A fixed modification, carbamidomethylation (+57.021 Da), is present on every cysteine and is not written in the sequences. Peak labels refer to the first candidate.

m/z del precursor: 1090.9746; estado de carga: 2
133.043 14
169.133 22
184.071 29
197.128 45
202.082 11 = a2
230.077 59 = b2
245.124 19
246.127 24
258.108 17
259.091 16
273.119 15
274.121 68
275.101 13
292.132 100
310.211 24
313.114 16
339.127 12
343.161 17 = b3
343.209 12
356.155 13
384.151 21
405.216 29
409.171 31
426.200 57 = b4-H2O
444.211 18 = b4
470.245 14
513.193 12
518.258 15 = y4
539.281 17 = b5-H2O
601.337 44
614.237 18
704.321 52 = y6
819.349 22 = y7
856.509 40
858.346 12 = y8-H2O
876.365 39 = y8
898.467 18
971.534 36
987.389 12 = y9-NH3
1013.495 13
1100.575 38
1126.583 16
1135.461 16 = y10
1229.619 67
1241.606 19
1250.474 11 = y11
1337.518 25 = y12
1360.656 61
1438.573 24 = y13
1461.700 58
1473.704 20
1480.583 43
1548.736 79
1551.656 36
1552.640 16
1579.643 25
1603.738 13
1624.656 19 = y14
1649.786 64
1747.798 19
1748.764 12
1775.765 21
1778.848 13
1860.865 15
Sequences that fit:
1. DNLTLWTSDMQGDGEEQNK, 99%
Modifications: none
Chemical formula: C89H137N25O37S
Calculated monoisotopic mass: 2179.9328 Da
Precursor mass error: +0.9 ppm
Matched intensity: 24%
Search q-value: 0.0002
Measured neutral mass: 2179.935 Da
Order not fixed by the main ion series: D1-N2, M10-Q11, G14-E15, E16-K19

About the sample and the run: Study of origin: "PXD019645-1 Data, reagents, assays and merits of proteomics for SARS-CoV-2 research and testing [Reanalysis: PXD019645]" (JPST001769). Peptides were produced with trypsin as the protease. The peptides were measured on Orbitrap Fusion Lumos.